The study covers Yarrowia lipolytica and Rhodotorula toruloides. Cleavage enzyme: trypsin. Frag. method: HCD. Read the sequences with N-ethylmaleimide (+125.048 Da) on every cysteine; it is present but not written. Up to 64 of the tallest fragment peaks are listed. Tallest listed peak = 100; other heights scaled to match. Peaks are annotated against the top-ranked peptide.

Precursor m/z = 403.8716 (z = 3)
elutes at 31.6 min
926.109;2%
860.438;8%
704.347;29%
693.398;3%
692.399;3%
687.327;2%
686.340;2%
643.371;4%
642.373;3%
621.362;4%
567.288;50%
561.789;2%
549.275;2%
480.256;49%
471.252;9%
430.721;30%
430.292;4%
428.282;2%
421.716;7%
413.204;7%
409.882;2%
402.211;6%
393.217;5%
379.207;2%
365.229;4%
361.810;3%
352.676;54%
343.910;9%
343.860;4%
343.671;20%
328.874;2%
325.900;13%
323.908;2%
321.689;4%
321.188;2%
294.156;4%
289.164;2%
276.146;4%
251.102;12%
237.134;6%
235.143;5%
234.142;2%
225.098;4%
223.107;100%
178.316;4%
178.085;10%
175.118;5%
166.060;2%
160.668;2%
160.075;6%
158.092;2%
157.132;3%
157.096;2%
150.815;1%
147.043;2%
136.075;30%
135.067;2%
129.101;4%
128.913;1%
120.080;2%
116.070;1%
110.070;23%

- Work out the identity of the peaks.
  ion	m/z
y1	175.118
y3	379.207
y4	480.256
y5	567.288
y6	704.347
y6++	352.676
y7++	402.211
y8	860.438
y8++	430.721
y10++	561.789
b2	251.102
y1-NH3	158.092
y5-H2O	549.275
y6-H2O	686.340
y6-NH3	687.327
y6-H2O++	343.671
y8-H2O++	421.716
y9-H2O++	471.252
a2	223.107
int(VG-CO)	129.101
int(VG)	157.096
int(HS)	225.098
int(VH)	237.134
int(GVH)	294.156
imm H	110.070
imm F	120.080
imm Y	136.075

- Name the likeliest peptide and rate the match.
  1) SYVGVHSTGFR 0.99

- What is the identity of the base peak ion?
  You are looking at a2 at m/z 223.107, which corresponds to the first 2 residues (SY), charge 1+, minus CO.

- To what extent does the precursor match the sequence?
  The m/z should be 403.8719 in theory, so the error is -0.7 ppm.

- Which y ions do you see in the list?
  y1, y3, y4, y5, y6, y7, y8 and y10.